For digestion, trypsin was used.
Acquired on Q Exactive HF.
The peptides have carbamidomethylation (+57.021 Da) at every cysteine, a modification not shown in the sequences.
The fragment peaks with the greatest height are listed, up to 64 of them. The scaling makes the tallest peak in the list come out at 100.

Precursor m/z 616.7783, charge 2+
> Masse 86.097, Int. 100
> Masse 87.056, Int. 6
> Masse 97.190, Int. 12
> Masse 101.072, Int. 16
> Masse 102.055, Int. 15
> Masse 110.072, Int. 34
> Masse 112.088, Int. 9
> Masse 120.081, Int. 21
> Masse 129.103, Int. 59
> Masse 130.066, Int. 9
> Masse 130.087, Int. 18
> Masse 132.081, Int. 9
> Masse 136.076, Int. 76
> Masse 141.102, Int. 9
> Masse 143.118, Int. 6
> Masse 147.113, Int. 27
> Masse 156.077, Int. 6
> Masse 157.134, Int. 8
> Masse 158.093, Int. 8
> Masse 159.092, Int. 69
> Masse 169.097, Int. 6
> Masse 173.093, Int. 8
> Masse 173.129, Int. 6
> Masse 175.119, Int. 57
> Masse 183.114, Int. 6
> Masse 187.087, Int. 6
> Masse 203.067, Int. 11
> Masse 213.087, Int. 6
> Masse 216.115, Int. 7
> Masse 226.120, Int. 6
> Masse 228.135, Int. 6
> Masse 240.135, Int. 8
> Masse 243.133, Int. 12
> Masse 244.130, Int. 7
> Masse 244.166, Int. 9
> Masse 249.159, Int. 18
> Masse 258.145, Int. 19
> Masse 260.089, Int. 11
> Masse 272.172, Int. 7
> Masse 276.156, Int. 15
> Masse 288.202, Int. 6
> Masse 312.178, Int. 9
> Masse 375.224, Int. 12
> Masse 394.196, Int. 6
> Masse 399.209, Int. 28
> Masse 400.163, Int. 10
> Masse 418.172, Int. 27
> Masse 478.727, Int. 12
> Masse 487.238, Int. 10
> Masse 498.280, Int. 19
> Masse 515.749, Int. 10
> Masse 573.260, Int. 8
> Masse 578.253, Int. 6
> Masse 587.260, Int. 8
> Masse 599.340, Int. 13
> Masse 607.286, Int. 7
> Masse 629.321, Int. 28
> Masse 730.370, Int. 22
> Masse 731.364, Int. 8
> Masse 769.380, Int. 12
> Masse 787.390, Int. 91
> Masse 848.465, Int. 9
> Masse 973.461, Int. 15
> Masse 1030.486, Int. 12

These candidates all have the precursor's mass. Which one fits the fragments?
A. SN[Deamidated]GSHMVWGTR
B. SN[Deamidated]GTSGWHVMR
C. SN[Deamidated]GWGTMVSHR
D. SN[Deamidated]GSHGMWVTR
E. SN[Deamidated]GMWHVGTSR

SN[Deamidated]GWGTMVSHR, choice C. Totals of matched b and y ions: 8 for A, 8 for B, 15 for C, 8 for D and 8 for E.

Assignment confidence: firm, 99%
Peak labels: 110.072 immonium H, 112.088 immonium R-NH3, 158.093 y1-NH3, 159.092 immonium W, 175.119 y1, 203.067 b2, 260.089 b3, 312.178 y2, 394.196 y7++, 399.209 y3, 478.727 y8-NH3++, 487.238 y8++, 498.280 y4, 515.749 y9++, 573.260 y10++, 629.321 y5, 730.370 y6, 769.380 y7-H2O, 787.390 y7, 973.461 y8, 1030.486 y9